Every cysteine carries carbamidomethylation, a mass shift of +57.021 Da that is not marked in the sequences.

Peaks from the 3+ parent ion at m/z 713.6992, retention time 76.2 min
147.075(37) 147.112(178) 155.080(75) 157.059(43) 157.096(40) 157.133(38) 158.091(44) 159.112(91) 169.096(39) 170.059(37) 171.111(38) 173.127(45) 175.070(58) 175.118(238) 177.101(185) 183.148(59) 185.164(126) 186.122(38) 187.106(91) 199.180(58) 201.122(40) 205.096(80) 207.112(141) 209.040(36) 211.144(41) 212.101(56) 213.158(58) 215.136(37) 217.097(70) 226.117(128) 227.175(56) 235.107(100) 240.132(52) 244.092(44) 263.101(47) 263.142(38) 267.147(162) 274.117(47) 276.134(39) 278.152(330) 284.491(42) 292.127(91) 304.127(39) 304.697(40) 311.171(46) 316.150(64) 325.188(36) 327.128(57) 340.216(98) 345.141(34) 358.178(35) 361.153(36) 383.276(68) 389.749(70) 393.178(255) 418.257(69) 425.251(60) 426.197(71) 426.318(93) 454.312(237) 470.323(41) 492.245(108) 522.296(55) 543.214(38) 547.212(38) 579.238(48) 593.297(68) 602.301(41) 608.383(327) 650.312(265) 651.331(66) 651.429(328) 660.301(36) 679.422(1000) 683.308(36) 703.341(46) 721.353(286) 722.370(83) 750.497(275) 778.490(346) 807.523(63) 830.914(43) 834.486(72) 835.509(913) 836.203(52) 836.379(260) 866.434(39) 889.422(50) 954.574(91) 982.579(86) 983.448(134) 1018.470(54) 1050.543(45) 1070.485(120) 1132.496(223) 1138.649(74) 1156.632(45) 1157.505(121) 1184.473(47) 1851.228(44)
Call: RLLAPGAVGFSSFDAGTVDMK 99%
PTMs: none
Molecular formula: C95H151N25O29S
Monoisotopic mass: 2138.0830 Da
Matched intensity: 73%
Bonds covered: 17 of 20
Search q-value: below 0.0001
Protein's organism: Nitrospira moscoviensis
Order not shown by the fragments: R1-L3, P5-G6
Marked peaks:
147.112 y1
278.152 y2
393.178 y3
492.245 y4
593.297 y5
650.312 y6
721.353 y7
836.379 y8
983.448 y9
1070.485 y10
1157.505 y11
383.276 b3
454.312 b4
608.383 b6
304.697 b6 2+
679.422 b7
340.216 b7 2+
778.490 b8
389.749 b8 2+
835.509 b9
418.257 b9 2+
982.579 b10
1156.632 b12
703.341 y7-H2O
1138.649 b12-H2O
426.318 a4
651.429 a7
750.497 a8
147.075 int(SS-CO)
155.080 int(PG)
157.059 int(SS-H2O)
157.096 int(VG)
169.096 int(AP)
171.111 int(AV)
173.127 int(TV-CO)
175.070 int(SS)
177.101 int(GF-CO)
199.180 int(LL-CO)
201.122 int(TV)
205.096 int(GF)
207.112 int(FS-CO)
217.097 int(FS-H2O)
226.117 int(APG)
227.175 int(LL)
235.107 int(FS)
244.092 int(DAG)
263.101 int(FD)
274.117 int(GFS-H2O)
292.127 int(GFS)
316.150 int(TVD)
325.188 int(PGAV)
345.141 int(DAGT)

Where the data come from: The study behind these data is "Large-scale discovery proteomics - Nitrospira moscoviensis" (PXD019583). Source organism: Nitrospira moscoviensis. Sample conditions: run type: fraction series; strain: M-1; genome: NZ_CP011801.1; material: cells; medium: NOB mineral salts medium with nitrite; setting: membrane bioreactor, steady state; extract: soluble protein fraction, high pH reversed-phase fractionated; fraction: high pH fraction 6. Cleaved with trypsin. Spectra from Q Exactive.